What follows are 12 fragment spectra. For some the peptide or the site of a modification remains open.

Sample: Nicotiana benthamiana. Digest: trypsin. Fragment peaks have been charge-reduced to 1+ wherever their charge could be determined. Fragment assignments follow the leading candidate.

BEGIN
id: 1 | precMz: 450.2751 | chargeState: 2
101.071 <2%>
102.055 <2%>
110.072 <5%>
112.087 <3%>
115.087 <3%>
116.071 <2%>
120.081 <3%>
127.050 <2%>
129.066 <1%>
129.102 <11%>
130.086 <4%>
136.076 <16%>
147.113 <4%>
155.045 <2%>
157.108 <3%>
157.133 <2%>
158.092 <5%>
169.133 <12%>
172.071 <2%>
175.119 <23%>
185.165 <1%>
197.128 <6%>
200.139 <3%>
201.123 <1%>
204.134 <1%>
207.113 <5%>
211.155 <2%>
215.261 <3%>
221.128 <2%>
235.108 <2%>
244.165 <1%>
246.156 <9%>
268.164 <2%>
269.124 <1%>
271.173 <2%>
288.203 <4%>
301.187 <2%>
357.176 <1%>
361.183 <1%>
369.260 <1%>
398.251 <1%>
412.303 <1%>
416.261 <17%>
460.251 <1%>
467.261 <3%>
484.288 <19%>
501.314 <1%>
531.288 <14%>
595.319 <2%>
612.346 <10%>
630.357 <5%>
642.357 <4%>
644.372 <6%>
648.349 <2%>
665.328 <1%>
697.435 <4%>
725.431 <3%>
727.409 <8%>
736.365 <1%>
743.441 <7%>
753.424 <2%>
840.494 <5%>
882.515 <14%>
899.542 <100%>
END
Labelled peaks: 112.087 [imm. R-17]; 157.108 [y1-18]; 158.092 [y1-17]; 175.119 [y1]; 271.173 [y2-17]; 288.203 [y2]; 357.176 [internal LDAG]; 369.260 [b3]; 398.251 [y4-18]; 416.261 [y4]; 467.261 [b4-17]; 484.288 [b4]; 531.288 [y5]; 595.319 [b6-17]; 612.346 [b6]; 644.372 [y6]; 697.435 [a7]; 725.431 [b7]; 743.441 [y7]; 899.542 [prec]
Best match: RVLDAGIR, fairly confident, 95%

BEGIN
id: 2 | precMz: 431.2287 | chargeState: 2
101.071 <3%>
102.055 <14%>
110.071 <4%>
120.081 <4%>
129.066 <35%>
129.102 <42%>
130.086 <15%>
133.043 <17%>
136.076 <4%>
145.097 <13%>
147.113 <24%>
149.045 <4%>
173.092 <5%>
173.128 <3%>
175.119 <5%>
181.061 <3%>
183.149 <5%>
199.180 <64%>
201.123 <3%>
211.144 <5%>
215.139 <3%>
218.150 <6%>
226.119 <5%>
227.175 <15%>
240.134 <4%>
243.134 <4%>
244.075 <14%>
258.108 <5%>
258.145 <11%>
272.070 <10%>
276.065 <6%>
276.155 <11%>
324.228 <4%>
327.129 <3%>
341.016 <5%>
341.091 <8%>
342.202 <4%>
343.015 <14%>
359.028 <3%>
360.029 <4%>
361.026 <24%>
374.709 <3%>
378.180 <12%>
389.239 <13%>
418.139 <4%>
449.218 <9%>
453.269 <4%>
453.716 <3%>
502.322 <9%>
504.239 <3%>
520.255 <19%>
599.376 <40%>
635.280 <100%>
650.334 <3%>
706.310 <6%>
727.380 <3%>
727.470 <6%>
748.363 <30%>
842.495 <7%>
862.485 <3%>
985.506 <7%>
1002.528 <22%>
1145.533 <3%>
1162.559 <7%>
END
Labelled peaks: 129.102 [y1-18]; 130.086 [y1-17]; 133.043 [imm. C(cam)]; 147.113 [y1]; 199.180 [a2]; 201.123 [y2-17]; 218.150 [y2]; 227.175 [b2]; 258.108 [internal DAA]; 342.202 [b3]; 378.180 [y3]; 418.139 [internal DAAC(cam)]; 449.218 [y4]; 520.255 [y5]; 635.280 [y6]; 748.363 [y7]
Best match: LLDAAC(cam)AK, confident, 98%

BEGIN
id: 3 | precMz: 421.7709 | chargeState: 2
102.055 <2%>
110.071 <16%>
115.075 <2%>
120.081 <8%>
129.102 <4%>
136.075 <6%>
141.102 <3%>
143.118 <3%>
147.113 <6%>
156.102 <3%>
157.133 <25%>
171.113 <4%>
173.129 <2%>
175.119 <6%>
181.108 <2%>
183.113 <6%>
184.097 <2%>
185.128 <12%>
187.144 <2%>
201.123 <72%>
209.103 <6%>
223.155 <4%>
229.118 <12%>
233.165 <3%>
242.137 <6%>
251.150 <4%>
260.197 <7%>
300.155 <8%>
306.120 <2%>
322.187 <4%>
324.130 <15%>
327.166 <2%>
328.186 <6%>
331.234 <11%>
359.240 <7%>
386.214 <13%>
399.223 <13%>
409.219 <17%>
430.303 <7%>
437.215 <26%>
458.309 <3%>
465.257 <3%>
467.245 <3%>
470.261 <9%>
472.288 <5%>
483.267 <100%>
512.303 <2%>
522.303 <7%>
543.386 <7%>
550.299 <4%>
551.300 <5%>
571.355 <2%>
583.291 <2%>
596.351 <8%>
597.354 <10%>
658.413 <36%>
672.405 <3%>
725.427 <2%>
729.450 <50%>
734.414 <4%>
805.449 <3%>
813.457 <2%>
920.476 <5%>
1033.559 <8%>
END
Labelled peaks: 129.102 [y1-18]; 147.113 [y1]; 157.133 [a2]; 185.128 [b2]; 260.197 [y2]; 300.155 [b3]; 328.186 [internal DIV]; 331.234 [y3]; 399.223 [internal ADIV]; 430.303 [y4]; 512.303 [b5]; 543.386 [y5]; 658.413 [y6]; 729.450 [y7]
Best match: IADIVALK, confident, 98%

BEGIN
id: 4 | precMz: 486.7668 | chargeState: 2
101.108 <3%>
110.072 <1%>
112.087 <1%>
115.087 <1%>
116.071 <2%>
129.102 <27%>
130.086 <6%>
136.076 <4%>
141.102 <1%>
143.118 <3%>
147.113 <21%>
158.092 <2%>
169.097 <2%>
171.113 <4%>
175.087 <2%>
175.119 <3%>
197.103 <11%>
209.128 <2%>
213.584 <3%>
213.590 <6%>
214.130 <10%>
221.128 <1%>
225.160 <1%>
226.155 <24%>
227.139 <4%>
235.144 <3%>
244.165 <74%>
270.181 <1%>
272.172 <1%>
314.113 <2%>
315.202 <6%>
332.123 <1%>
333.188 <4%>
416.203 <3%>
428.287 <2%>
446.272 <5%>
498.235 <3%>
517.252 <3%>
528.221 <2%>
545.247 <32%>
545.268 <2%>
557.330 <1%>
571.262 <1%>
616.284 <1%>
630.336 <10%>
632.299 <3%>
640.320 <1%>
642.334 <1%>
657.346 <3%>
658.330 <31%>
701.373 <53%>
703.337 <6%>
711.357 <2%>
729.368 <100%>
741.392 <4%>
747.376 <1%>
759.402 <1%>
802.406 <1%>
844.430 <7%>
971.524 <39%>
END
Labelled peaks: 101.108 [a1]; 129.102 [y1-18]; 130.086 [y1-17]; 147.113 [y1]; 226.155 [y2-18]; 227.139 [y2-17]; 244.165 [y2]; 428.287 [y4]; 517.252 [a5]; 528.221 [b5-17]; 545.247 [b5]; 616.284 [b6]; 701.373 [a7]; 711.357 [b7-18]; 729.368 [b7]; 844.430 [y8]
Best match: KC(cam)AANALPK, leaning, 65%

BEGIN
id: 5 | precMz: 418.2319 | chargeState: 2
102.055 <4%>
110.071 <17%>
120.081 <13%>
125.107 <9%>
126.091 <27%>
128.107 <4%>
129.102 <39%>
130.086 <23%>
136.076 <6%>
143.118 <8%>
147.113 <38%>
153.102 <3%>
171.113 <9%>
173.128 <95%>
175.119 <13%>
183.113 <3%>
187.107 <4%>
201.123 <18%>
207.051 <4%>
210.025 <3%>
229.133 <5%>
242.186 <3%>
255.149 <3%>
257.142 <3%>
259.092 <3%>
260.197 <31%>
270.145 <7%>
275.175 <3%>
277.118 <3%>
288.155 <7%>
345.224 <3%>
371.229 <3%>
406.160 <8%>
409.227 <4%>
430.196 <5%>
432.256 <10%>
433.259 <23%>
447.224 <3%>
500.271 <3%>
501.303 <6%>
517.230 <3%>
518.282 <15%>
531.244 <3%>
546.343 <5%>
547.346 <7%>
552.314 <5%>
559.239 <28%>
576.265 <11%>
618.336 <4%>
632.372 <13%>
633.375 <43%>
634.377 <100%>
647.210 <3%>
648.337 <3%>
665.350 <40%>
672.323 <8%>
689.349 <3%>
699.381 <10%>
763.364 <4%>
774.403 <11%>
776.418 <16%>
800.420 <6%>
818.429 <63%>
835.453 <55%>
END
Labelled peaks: 102.055 [imm. E]; 120.081 [imm. F]; 129.102 [y1-18]; 130.086 [y1-17]; 143.118 [a2]; 147.113 [y1]; 153.102 [b2-18]; 171.113 [b2]; 242.186 [y2-18]; 260.197 [y2]; 371.229 [y3-18]; 406.160 [internal FEE]; 409.227 [prec-18(2+)]; 447.224 [b4]; 500.271 [y4-18]; 518.282 [y4]; 576.265 [b5]; 665.350 [y5]; 689.349 [b6]; 835.453 [prec]
Best match: VAFEELK, leaning, 75%

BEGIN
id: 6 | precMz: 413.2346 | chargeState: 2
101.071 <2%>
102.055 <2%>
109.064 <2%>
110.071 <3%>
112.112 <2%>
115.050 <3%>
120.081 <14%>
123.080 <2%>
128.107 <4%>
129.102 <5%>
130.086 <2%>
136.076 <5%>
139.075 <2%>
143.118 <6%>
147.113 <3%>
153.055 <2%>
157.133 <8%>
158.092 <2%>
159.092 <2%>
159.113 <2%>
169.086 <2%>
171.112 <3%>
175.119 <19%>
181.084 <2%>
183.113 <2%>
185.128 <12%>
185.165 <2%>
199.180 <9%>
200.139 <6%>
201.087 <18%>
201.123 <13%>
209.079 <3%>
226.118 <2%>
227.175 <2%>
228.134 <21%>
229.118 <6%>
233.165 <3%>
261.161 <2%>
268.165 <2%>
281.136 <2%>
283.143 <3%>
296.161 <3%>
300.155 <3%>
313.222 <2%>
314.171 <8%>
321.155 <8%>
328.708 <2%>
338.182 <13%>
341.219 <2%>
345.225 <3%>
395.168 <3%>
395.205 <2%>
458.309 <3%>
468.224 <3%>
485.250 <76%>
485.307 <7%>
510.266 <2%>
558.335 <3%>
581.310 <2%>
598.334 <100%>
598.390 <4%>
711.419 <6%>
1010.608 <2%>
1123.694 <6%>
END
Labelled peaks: 115.050 [b2]; 120.081 [imm. F]; 136.076 [imm. Y]; 143.118 [internal GI-28]; 158.092 [y1-17]; 171.112 [internal GI]; 175.119 [y1]; 199.180 [internal II-28]; 200.139 [a3]; 227.175 [internal II]; 228.134 [b3]; 233.165 [internal IF-28]; 261.161 [internal IF]; 313.222 [a4]; 321.155 [y2-17]; 338.182 [y2]; 341.219 [b4]; 468.224 [y3-17]; 485.250 [y3]; 581.310 [y4-17]; 598.334 [y4]; 711.419 [y5]
Best match: GGIIFYR, leaning, 80%

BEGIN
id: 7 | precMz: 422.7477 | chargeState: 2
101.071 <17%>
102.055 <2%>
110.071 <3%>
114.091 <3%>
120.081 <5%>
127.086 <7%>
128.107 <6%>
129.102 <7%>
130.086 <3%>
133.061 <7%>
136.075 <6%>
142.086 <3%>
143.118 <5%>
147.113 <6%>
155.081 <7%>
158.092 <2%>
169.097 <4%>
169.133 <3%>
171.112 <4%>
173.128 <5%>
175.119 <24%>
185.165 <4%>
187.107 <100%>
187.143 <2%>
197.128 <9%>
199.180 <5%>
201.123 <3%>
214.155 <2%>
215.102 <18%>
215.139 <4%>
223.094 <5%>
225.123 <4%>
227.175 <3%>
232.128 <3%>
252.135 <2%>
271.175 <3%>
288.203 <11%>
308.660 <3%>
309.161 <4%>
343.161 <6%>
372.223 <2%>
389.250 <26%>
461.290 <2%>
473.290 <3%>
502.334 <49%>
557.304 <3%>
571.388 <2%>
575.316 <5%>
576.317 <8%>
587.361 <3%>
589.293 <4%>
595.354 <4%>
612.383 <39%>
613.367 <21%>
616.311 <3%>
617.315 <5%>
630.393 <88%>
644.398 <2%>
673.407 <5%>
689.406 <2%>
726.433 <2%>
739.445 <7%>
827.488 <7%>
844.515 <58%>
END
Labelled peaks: 101.071 [imm. Q]; 158.092 [y1-17]; 175.119 [y1]; 187.107 [a2]; 187.143 [internal LT-28]; 197.128 [internal LT-18]; 215.102 [b2]; 215.139 [internal LT]; 271.175 [y2-17]; 288.203 [y2]; 343.161 [b3]; 372.223 [y3-17]; 389.250 [y3]; 502.334 [y4]; 612.383 [y5-18]; 613.367 [y5-17]; 630.393 [y5]
Best match: DVQLTIR, fairly confident, 85%

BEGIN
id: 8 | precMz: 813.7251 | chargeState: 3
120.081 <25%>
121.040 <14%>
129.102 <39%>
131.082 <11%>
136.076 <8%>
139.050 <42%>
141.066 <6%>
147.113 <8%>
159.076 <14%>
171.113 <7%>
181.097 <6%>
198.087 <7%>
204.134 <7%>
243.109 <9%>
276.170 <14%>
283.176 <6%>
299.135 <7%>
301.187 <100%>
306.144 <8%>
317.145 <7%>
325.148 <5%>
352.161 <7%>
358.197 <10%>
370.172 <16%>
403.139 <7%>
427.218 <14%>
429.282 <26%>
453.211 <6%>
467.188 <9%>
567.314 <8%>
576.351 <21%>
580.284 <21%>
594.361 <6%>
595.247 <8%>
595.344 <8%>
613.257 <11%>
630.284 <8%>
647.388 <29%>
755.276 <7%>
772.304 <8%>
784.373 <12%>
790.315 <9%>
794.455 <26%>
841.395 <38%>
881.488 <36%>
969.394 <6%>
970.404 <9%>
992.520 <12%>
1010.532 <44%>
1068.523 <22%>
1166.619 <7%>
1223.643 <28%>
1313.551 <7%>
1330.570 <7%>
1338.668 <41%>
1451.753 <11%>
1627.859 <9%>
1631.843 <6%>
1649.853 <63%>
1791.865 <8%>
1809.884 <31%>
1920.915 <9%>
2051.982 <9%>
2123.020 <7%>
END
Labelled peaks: 120.081 [imm. F]; 129.102 [y1-18]; 131.082 [a2]; 141.066 [b2-18]; 147.113 [y1]; 159.076 [b2]; 198.087 [b3-18]; 204.134 [y2]; 243.109 [internal NQ]; 276.170 [internal FK]; 283.176 [y3-18]; 299.135 [b4-18]; 301.187 [y3]; 306.144 [internal SFA]; 317.145 [b4]; 370.172 [b5-18]; 403.139 [internal NQC(cam)]; 427.218 [internal PTID]; 429.282 [y4]; 453.211 [internal SFAF]; 576.351 [y5]; 613.257 [b7-17]; 630.284 [b7]; 647.388 [y6]; 772.304 [b8-18]; 790.315 [b8]; 794.455 [y7]; 881.488 [y8]; 970.404 [b10-18]; 992.520 [y9-18]; 1010.532 [y9]; 1166.619 [y11]; 1223.643 [y12]; 1313.551 [b14-17]; 1330.570 [b14]; 1338.668 [y13]; 1451.753 [y14]; 1631.843 [y16-18]; 1649.853 [y16]; 1791.865 [y17-18]; 1809.884 [y17]; 1920.915 [y18-17]; 2051.982 [y19]; 2123.020 [y20]
Best match: GTGTANQC(cam)PTIDGGVESFAFKPGK, confident, 99%

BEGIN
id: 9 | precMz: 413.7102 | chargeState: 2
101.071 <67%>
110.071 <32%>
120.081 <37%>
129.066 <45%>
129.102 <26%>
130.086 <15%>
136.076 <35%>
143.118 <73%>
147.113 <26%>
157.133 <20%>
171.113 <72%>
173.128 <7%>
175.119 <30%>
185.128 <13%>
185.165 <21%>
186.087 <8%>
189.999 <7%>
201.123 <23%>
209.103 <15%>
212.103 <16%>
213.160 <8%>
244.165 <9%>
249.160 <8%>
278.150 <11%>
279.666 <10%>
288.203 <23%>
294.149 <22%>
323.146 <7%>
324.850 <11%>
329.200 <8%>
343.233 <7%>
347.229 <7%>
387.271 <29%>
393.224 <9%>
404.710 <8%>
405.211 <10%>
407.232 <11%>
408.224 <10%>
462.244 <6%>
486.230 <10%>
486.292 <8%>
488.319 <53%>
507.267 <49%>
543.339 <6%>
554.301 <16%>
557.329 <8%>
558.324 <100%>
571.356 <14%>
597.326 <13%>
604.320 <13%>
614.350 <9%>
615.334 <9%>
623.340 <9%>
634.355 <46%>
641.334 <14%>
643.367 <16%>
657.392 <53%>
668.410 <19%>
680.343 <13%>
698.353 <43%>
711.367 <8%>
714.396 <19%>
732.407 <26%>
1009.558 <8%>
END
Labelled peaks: 101.071 [a2]; 120.081 [imm. F]; 129.066 [b2]; 129.102 [y1-18]; 130.086 [y1-17]; 147.113 [y1]; 186.087 [b3]; 294.149 [y2]; 343.233 [y3-64]; 405.211 [internal GSFL]; 407.232 [y3]; 554.301 [y4]; 634.355 [y6-64]; 641.334 [y5]; 680.343 [y6-18]; 698.353 [y6]
Best match: GAGSFLM(ox)K, fairly confident, 95%

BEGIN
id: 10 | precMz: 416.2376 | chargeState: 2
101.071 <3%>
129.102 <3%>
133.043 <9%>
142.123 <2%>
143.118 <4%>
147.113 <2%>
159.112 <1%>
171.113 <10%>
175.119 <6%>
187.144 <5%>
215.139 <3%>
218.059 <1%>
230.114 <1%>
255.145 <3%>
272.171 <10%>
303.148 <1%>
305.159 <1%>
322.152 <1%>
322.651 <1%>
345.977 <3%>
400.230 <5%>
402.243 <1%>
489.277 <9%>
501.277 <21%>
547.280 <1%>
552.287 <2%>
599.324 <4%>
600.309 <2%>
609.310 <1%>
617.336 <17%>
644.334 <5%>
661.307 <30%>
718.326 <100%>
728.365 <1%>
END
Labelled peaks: 101.071 [imm. Q]; 175.119 [y1]; 187.144 [a2]; 215.139 [b2]; 402.243 [y3]; 489.277 [y4]; 599.324 [y5-18]; 600.309 [y5-17]; 617.336 [y5]
Best match: ITQSQVR, leaning, 75%

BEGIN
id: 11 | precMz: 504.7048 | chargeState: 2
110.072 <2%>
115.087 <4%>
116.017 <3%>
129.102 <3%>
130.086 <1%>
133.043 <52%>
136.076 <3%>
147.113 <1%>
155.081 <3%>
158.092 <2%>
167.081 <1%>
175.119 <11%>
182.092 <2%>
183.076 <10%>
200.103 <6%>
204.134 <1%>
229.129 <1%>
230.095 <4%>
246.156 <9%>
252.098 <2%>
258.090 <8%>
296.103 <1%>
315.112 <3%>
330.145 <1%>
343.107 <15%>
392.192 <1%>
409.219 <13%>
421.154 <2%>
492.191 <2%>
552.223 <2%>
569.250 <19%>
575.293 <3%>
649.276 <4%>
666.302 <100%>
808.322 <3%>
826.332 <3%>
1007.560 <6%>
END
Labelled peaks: none
Best match: no peptide assigned

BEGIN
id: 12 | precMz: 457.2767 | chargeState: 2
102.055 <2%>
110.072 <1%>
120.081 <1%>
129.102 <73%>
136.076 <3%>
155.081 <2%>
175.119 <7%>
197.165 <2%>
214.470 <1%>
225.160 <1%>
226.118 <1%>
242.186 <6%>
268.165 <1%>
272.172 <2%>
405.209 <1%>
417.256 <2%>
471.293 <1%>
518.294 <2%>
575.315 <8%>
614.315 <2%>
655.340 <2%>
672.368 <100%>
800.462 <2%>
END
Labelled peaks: 102.055 [imm. E]; 155.081 [internal PG]; 175.119 [y1]; 225.160 [b2-17]; 242.186 [b2]; 268.165 [internal PGL]; 405.209 [y3]; 518.294 [y4]; 575.315 [y5]; 655.340 [y6-17]; 672.368 [y6]; 800.462 [y7]
Best match: LKPGLTER, confident, 98%